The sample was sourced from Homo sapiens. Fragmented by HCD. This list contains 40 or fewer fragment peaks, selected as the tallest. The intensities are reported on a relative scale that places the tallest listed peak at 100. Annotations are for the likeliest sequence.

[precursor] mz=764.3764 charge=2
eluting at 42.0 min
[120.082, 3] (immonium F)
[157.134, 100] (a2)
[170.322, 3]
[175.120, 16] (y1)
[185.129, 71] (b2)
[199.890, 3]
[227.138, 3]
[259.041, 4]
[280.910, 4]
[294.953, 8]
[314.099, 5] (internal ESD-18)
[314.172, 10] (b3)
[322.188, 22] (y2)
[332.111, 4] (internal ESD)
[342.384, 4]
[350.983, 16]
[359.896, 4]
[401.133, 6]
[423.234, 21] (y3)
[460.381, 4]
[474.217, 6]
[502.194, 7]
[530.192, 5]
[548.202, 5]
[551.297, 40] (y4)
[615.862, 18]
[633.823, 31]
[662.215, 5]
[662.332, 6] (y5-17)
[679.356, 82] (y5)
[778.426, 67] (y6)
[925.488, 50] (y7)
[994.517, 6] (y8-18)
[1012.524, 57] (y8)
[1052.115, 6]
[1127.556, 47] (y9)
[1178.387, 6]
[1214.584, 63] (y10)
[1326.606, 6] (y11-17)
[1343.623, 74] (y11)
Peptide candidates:
* AIESDSFVQQTFR - near certain
Mods: none; Precursor error: +1.1 ppm; Bond coverage: 11 of 12; From protein: Serine/Arginine-related protein 53 (RSRC1, Q96IZ7); Species: Homo sapiens; Neutral mass: 1526.738 Da